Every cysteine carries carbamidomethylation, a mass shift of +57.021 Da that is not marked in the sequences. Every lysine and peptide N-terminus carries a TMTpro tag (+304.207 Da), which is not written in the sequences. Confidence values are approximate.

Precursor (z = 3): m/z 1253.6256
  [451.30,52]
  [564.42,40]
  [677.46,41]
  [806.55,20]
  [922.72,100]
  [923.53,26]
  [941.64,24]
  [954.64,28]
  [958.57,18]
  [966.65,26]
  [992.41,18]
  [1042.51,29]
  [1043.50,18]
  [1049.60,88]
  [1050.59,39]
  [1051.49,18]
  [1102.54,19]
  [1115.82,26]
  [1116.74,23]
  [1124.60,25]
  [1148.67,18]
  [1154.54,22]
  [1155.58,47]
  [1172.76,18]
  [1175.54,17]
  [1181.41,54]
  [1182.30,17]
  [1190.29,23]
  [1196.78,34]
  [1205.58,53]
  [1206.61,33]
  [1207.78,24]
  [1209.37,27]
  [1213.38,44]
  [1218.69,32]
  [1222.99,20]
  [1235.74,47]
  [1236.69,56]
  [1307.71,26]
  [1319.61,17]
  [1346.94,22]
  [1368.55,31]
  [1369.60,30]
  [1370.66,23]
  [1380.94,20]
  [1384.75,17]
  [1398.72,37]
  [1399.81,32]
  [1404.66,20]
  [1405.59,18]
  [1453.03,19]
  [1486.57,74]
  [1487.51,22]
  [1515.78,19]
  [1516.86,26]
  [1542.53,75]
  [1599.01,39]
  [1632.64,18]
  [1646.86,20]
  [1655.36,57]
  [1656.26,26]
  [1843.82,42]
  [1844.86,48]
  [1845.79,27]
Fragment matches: 451.30 (y1), 564.42 (y2), 677.46 (y3), 806.55 (y4), 1049.60 (y6), 1148.67 (y7), 1235.74 (y8), 1398.72 (y9), 958.57 (y14 2+), 1042.51 (b6), 1205.58 (b7), 1368.55 (b8), 1515.78 (b9), 1843.82 (b12), 1124.60 (b16 2+), 1181.41 (b17 2+), 1218.69 (y8-NH3), 1043.50 (b6 M+1), 1050.59 (y6 M+1), 1206.61 (b7 M+1), 1369.60 (b8 M+1), 1399.81 (y9 M+1), 1844.86 (b12 M+1)
Possible peptides:
  YMNN(+0.98)ITYYFDNVSSTELYSVDQELLK (0.45)
  YMN(+0.98)NITYYFDNVSSTELYSVDQELLK (0.45)
Source protein: La-related protein 1 (LARP1, Q6PKG0); Taxon: Homo sapiens; Measured neutral mass: 3757.855 Da

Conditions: The sample is from Homo sapiens. Sample details: material: retina (macular punch inferior to fovea); mixed in multiplex: post-mortem interval 12 h and 18 h, 7 donors; fraction: high pH fraction 27% acetonitrile. Proteolysis: trypsin. Tandem mass spectra were obtained on Orbitrap Eclipse by means of CID fragmentation. Fragments were measured at unit resolution, so match them within 0.5 m/z.